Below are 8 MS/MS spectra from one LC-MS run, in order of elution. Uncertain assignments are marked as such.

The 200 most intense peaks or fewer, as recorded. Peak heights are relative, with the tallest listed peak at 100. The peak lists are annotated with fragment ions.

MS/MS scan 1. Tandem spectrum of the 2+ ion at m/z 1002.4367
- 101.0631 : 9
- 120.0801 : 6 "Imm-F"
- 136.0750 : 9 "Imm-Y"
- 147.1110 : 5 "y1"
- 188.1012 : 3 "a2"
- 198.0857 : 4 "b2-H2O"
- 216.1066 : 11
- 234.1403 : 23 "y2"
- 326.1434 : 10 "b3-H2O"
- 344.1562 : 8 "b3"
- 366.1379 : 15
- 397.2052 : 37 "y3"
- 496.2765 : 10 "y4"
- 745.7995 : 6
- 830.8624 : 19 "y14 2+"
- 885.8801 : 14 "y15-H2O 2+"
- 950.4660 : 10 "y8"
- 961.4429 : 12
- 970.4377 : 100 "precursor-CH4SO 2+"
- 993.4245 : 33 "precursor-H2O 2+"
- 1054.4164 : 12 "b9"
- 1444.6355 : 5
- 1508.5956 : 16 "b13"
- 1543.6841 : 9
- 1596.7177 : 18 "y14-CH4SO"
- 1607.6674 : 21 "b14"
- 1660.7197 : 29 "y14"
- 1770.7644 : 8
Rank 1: NTQPIM(+15.99)DTDGSYFVYSK with a sodium ion in place of a proton (+21.982 Da); the site is not settled, 0.40

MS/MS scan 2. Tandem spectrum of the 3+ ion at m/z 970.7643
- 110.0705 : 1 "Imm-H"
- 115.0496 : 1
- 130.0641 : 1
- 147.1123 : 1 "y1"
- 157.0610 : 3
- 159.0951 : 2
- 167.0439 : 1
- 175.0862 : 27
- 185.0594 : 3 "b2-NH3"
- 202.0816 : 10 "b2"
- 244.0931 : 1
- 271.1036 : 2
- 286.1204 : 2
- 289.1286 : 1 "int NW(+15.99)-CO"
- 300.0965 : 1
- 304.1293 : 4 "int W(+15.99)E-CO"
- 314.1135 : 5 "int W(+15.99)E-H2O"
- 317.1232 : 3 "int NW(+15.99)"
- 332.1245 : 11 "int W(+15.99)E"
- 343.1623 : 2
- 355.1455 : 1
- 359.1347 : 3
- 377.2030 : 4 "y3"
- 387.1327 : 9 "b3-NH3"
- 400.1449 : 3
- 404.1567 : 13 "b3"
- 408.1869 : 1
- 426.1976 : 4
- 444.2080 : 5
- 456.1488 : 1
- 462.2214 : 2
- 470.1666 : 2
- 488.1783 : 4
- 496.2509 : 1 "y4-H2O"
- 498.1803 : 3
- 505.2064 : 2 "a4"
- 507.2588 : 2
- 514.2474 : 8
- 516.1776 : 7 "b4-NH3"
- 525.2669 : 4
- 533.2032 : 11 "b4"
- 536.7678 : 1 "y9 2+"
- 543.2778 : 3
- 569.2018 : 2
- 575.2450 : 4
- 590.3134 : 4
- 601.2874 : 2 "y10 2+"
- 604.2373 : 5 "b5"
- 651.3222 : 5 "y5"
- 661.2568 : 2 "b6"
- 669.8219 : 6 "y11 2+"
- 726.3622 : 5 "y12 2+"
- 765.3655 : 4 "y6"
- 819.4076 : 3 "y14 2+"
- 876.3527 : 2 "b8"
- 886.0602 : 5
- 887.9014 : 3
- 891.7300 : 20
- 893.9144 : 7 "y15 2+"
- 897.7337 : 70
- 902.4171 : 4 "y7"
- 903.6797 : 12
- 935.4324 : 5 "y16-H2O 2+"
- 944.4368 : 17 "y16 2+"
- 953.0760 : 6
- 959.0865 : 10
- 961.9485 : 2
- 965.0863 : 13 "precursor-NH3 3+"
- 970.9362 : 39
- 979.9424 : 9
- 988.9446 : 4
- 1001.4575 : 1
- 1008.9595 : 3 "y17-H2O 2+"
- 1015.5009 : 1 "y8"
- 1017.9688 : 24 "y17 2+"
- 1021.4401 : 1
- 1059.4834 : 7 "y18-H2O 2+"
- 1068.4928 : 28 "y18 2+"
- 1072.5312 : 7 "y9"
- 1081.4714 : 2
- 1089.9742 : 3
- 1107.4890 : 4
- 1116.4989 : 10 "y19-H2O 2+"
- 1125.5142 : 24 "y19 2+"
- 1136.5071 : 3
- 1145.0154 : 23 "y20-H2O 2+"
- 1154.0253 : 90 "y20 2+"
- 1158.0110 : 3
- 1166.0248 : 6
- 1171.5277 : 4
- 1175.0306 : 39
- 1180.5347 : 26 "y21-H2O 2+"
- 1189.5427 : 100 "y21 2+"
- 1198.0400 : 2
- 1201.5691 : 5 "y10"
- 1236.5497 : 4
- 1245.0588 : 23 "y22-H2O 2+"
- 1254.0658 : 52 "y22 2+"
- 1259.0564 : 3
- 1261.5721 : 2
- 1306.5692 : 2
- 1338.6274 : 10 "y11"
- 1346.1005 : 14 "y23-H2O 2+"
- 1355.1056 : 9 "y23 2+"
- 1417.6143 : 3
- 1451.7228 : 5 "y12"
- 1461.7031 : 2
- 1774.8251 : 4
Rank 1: SNW(+15.99)EAGNTFTC(+45.99)SVLHEGLHNHHTEK, 0.90

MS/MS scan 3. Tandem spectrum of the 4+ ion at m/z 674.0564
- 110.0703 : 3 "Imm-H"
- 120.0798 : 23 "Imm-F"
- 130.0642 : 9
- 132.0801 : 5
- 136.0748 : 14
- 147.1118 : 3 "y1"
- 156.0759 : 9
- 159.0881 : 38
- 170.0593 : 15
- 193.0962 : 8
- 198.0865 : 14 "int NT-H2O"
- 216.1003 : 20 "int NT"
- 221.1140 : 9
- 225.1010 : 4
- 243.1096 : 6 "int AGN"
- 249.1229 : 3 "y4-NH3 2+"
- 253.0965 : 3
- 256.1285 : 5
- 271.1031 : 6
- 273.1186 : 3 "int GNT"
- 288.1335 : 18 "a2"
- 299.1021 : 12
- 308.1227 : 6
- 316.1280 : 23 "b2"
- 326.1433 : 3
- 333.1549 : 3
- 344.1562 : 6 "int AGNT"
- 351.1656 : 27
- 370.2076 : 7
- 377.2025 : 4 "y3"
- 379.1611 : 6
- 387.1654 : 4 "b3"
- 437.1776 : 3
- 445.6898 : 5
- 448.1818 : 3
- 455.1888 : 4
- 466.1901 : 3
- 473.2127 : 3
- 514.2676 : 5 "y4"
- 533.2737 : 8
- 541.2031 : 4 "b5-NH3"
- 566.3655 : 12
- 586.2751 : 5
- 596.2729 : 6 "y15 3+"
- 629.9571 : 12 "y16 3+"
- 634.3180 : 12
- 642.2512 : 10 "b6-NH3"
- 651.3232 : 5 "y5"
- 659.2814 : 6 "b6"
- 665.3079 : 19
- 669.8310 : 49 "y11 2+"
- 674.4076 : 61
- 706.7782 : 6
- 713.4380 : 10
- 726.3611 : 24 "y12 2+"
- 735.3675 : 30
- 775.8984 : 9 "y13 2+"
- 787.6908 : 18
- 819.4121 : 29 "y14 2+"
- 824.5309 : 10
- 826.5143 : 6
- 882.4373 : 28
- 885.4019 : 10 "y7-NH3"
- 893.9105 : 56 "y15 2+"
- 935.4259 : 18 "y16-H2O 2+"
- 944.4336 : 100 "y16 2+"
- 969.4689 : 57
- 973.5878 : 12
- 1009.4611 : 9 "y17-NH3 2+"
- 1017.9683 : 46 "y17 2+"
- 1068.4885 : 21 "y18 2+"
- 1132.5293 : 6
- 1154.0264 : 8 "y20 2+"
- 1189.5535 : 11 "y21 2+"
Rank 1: WEAGNTFTC(+45.99)SVLHEGLHNHHTEK, 0.99

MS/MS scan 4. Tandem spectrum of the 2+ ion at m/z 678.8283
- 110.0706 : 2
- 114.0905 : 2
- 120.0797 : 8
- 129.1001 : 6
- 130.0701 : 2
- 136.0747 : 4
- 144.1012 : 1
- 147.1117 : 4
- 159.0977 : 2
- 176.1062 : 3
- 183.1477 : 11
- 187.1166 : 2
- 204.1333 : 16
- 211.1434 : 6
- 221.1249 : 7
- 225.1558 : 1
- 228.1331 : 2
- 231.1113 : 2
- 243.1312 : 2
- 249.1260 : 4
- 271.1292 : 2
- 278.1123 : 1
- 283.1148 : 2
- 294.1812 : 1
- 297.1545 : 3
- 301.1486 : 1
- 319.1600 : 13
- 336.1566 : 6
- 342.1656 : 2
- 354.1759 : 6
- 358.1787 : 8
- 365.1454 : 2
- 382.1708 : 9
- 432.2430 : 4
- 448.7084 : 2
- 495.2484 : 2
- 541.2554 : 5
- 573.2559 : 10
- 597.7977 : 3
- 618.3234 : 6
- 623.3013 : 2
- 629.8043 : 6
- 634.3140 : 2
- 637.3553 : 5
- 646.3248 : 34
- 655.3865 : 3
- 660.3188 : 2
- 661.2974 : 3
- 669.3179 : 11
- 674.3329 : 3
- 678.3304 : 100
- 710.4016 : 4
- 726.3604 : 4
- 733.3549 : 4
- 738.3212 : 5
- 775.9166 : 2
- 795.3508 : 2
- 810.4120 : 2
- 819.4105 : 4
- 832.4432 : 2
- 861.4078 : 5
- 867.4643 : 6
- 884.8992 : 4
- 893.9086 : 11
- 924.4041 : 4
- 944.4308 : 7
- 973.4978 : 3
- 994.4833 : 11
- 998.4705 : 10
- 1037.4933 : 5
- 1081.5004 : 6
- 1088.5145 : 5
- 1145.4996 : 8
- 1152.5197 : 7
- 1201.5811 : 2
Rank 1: none found

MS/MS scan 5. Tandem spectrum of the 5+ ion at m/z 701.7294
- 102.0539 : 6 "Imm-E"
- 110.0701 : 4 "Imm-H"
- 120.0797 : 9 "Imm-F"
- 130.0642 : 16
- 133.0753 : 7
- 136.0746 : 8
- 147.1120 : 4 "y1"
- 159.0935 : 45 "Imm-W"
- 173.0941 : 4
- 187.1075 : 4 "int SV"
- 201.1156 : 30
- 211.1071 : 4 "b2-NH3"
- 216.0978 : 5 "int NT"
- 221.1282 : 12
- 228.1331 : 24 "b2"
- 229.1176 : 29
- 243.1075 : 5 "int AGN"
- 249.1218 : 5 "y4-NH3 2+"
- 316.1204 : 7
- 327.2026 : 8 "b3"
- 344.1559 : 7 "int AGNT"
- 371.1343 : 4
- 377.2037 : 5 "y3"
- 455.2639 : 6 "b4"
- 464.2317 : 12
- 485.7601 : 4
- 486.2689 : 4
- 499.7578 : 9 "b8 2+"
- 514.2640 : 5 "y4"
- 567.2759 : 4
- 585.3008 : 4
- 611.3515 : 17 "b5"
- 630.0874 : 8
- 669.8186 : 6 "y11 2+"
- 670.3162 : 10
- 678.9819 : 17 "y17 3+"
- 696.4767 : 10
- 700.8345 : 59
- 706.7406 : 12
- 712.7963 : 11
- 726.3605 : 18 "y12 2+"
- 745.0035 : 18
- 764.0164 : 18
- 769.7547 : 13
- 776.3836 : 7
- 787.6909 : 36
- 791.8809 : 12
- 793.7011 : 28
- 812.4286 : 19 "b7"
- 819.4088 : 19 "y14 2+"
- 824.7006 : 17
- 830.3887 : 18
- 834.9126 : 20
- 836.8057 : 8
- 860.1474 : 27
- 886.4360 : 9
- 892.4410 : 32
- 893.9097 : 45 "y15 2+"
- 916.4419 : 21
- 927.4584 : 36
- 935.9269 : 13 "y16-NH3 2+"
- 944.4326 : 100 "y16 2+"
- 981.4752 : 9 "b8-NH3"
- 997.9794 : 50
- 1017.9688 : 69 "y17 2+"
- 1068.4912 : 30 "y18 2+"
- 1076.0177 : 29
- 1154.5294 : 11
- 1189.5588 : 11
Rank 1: LNVQK(+27.99)SNWEAGNTFTC(+45.99)SVLHEGLHNHHTEK, 0.85

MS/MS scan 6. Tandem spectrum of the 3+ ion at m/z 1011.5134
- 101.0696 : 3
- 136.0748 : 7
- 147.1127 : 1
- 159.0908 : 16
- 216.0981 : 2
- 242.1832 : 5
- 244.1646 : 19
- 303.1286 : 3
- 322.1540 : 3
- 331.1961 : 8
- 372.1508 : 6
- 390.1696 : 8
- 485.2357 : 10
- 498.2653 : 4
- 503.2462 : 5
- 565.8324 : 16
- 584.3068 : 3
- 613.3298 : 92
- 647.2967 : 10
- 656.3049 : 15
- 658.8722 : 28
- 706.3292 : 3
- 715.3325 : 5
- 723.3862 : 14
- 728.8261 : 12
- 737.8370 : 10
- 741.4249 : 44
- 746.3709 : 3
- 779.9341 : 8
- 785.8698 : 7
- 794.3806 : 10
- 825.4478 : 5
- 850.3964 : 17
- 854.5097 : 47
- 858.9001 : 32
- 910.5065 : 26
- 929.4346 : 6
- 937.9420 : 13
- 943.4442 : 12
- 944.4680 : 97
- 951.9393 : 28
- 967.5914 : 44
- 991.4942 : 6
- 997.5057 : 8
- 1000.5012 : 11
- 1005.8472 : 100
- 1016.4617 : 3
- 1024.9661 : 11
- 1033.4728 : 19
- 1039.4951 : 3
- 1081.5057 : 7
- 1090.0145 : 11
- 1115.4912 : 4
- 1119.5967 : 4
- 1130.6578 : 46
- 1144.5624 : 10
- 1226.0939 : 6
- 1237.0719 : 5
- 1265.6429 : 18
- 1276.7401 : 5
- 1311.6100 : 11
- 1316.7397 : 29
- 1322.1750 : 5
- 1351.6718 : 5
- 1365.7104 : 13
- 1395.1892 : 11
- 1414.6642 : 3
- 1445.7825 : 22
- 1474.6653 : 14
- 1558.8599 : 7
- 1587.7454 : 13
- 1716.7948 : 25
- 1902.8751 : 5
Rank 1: not identified

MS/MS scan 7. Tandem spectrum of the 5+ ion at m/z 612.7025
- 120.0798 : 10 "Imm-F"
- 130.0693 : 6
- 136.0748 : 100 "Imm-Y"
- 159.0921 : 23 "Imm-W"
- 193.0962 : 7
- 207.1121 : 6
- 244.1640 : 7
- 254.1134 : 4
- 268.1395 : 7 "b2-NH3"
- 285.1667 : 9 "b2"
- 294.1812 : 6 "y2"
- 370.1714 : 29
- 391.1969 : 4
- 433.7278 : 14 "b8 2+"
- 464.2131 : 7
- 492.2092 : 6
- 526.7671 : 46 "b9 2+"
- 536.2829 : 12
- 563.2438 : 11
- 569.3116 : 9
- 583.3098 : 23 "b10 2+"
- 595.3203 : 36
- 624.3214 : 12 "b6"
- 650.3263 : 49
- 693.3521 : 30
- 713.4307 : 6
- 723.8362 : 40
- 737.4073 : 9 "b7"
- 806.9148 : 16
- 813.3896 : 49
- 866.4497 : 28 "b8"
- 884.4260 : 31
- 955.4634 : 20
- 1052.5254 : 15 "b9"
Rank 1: QRPGQGLEWIGRIAPGSGSTYYNEM(+15.99)FK isolated at M+1, 0.45; QRPGQGLEWIGRIAP(+15.99)GSGSTYYNEMFK isolated at M+1, 0.40

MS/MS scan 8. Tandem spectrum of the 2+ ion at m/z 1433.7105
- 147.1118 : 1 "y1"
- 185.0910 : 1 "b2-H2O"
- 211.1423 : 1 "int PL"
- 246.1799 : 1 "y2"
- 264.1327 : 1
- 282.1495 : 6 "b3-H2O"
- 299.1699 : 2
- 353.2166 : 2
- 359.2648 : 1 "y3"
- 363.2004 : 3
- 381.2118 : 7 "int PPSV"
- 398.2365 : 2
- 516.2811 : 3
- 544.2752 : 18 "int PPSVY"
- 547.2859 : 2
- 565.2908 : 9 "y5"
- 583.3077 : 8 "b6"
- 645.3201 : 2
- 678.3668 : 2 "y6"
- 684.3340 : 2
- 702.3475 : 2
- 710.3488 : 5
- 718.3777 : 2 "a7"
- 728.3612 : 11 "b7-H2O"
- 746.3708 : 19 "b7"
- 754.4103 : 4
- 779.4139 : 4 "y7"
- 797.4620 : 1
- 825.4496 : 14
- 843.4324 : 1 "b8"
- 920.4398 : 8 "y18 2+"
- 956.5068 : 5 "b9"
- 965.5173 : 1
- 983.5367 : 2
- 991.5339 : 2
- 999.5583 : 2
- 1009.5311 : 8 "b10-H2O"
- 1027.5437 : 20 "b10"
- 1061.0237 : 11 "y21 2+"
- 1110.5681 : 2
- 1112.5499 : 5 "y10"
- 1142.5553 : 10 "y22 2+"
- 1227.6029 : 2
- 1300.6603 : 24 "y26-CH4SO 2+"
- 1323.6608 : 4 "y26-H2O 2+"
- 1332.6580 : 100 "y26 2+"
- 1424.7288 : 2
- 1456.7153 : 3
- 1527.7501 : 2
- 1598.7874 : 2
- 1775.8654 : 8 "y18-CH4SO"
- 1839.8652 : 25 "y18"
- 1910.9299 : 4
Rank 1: TTPPSVYPLAPGSAAQTN(+0.98)SM(+15.99)VTLGC(+45.99)LVK, 0.65; TTPPSVYPLAPGSAAQ(+0.98)TNSM(+15.99)VTLGC(+45.99)LVK, 0.25

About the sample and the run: Digestion: trypsin. Acquired on LTQ Orbitrap Elite.